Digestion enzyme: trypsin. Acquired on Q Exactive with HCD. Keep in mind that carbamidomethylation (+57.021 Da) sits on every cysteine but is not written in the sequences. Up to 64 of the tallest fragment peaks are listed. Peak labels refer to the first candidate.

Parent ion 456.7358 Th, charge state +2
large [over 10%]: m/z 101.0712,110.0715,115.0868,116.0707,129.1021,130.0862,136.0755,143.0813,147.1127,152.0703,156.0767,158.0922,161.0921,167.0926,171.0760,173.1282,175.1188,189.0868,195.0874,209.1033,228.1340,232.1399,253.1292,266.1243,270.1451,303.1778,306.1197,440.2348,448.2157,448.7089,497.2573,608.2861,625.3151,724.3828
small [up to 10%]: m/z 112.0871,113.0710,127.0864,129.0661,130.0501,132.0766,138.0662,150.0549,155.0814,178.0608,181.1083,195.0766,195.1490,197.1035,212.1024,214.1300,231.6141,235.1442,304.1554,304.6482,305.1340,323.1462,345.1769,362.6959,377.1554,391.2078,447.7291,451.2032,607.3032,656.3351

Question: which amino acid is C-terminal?
Residue: arginine (R).

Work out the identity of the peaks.
y1 +R = 175.12, y2 +G = 232.14, y3 +A = 303.18, y4 +H = 440.23, y5 +G = 497.26, y6 +Q = 625.32, y7 +V = 724.38, y7++ = 362.70, b2 +ST = 189.09, y1-NH3 = 158.09, y2-H2O = 214.13, y6-NH3 = 608.29, y6-NH3++ = 304.65, b2-H2O = 171.08, b3-H2O = 270.15, a2 = 161.09, p-H2O++ = 447.73, internal-AG = 129.07, internal-GH-CO = 167.09, internal-HA-CO = 181.11, internal-GH = 195.09, internal-HA = 209.10, internal-VQ = 228.13, internal-GHA = 266.12, internal-QGH = 323.15, imm(Q) = 101.07, imm(H) = 110.07, imm(R-NH3) = 112.09

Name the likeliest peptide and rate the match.
STVQGHAGR 99%

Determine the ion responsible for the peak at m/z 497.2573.
The signal at m/z 497.2573 corresponds to y5, namely the last 5 residues (GHAGR), charge 1+.

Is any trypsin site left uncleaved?
None present.

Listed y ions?
y1, y2, y3, y4, y5, y6 and y7.